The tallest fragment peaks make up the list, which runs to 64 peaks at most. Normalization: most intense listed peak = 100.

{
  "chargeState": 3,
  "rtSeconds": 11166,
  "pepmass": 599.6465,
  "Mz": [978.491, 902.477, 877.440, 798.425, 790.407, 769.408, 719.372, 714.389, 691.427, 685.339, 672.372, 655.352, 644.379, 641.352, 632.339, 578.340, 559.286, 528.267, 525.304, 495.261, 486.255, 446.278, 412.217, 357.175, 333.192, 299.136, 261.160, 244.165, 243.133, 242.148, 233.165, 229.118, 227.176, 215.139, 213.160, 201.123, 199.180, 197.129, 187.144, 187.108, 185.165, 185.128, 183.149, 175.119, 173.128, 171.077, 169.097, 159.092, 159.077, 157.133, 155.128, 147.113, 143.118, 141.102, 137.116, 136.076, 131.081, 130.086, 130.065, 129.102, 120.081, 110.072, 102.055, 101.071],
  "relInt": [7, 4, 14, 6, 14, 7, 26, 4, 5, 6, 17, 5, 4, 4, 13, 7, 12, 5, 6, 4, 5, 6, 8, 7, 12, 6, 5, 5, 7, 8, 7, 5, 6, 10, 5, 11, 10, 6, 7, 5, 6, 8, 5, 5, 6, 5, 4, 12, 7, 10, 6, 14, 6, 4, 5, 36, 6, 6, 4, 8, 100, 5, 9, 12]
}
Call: FPSNLLFTSASGELWK
Conf.: firm, 99%
Mods: none
Calculated mass: 1795.9145 Da
Intensity explained: 60%
Cleavages seen: 10 of 15
Precursor neutral mass: 1795.918 Da
Order not fixed by the main ion series: F1-L5, G12-E13
Ion assignments: 102.055 is imm. E; 120.081 is imm. F; 129.102 is y1-H2O; 130.086 is y1-NH3; 131.081 is int(SA-CO); 147.113 is y1; 159.077 is int(SA); 159.092 is imm. W; 199.180 is int(LL-CO); 215.139 is int(EL-CO); 227.176 is int(LL); 233.165 is int(LF-CO); 243.133 is int(EL); 261.160 is int(LF); 299.136 is int(PSN); 333.192 is y2; 412.217 is int(PSNL); 446.278 is y3; 525.304 is int(PSNLL); 559.286 is b5; 632.339 is y5; 644.379 is a6; 655.352 is b6-NH3; 672.372 is b6; 719.372 is y6; 790.407 is y7; 877.440 is y8; 902.477 is b8-H2O; 978.491 is y9

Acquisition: Organism(s): Homo sapiens. Experimental condition: material: prostate tissue (FFPE radical prostatectomy); extract: whole cell protein extract, SAX fractionated; method: Super-SILAC spike-in reference, Q Exactive. Proteins were cut into peptides with trypsin. The method of fragmentation was HCD.